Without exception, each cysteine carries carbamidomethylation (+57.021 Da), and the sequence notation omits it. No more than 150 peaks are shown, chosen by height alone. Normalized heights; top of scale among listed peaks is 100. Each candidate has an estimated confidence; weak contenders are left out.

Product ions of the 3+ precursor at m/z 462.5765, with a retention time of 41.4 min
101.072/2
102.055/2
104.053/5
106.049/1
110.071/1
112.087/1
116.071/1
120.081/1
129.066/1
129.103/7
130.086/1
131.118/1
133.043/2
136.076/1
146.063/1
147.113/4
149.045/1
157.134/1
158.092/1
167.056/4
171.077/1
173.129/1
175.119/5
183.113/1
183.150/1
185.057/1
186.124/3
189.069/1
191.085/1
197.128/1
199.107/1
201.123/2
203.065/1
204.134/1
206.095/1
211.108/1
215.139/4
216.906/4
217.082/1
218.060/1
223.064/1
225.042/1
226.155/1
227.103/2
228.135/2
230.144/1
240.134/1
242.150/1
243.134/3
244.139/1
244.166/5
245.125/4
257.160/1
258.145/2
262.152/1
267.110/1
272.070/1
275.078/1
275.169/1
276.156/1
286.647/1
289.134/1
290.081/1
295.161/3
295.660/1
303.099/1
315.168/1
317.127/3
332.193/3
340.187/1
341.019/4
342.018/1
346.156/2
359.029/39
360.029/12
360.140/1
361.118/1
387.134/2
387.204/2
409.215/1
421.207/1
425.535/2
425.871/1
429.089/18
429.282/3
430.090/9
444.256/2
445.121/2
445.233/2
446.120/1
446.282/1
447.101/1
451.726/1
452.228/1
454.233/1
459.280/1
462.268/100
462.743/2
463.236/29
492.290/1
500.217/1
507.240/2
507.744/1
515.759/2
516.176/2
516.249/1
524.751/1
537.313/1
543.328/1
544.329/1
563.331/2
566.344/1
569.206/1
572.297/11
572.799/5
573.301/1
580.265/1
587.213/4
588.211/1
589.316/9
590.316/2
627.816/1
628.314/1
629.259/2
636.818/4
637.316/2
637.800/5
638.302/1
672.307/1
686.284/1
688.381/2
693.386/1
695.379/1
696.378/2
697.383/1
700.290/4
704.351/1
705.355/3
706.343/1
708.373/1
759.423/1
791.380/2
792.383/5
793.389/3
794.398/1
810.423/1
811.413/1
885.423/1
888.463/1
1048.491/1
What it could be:
* LELQEAQDQRR	fairly confident, 90%
Mods: none | Elemental formula: C56H96N20O21 | Precursor mass error: +1.3 ppm | Matched intensity: 12% | Cleavages seen: 7 of 10 | From protein: CAP-Gly domain-containing linker protein 2 (CLIP2, Q9UDT6) | Neutral mass: 1384.708 Da | Residues whose order the peaks leave open: A6-D8, Q9-R10
Interpreted peaks:
175.119  y1
459.280  y3
230.144  y3²⁺
387.204  y6²⁺
451.726  y7²⁺
515.759  y8²⁺
572.297  y9²⁺
636.818  y10²⁺
243.134  b2
158.092  y1-NH3
885.423  y7-NH3
507.240  y8-NH3²⁺
627.816  y10-H2O²⁺
215.139  a2
101.072  imm. Q
102.055  imm. E
112.087  imm. R-NH3
244.139  b2 13C
507.744  y8-NH3²⁺ 13C
572.799  y9²⁺ 13C
573.301  y9²⁺ 13C2
628.314  y10-H2O²⁺ 13C
637.316  y10²⁺ 13C
Likely interfering peptide: LPECEAVCGKPK (3+), giving y1 147.113, y2 244.166, b3 340.187, y4 429.282, b4 500.217, y5 589.316, b5 629.259, y6 688.381, y7 759.423, y8 888.463, y9 1048.491

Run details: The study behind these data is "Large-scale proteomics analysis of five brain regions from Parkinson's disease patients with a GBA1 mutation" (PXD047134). In terms of species, the sample is from Homo sapiens. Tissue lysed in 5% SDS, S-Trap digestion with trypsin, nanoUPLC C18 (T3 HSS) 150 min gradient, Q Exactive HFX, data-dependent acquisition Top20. The sample: material: brain tissue; clinical group: idiopathic Parkinson's disease. The peptides come from proteins digested with trypsin. Note that fragmentation was by HCD.